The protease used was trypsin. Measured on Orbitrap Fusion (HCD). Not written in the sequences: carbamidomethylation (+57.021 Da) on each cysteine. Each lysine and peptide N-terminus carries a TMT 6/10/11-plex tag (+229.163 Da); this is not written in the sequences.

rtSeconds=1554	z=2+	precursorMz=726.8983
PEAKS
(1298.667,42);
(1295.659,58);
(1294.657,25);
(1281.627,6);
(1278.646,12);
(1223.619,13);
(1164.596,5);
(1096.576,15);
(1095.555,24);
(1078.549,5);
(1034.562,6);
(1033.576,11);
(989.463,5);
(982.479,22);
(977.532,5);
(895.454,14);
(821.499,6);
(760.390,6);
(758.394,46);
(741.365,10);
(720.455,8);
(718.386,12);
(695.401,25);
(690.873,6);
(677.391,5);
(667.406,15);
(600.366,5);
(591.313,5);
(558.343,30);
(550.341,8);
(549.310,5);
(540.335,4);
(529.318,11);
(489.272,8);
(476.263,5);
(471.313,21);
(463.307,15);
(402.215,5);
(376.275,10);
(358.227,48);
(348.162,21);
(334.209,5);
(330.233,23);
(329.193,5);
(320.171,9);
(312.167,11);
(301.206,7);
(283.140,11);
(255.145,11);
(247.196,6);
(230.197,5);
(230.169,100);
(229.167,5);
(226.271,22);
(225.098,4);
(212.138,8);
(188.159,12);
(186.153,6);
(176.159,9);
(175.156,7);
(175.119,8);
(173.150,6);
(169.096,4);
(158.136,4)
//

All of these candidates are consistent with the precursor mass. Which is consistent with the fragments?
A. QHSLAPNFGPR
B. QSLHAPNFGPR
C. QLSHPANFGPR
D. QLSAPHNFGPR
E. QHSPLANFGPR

Answer: C
How many b and y ions does each candidate match? 10 for A, 12 for B, 14 for C, 12 for D and 8 for E.

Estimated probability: 99%
Fragment assignments:
175.119  y_1
230.169  tag ion
255.145  y_2-NH3
283.140  internal PAN
312.167  y_3-NH3
329.193  y_3
330.233  a_1
358.227  b_1
471.313  b_2
476.263  y_4
489.272  b_7²⁺
540.335  b_3-H2O
558.343  b_3
591.313  b_9²⁺
667.406  a_4
677.391  b_4-H2O
695.401  b_4
718.386  p-NH3²⁺
741.365  y_7-NH3
758.394  y_7
895.454  y_8
977.532  b_7
982.479  y_9
1078.549  y_10-NH3
1095.555  y_10
1164.596  b_9-NH3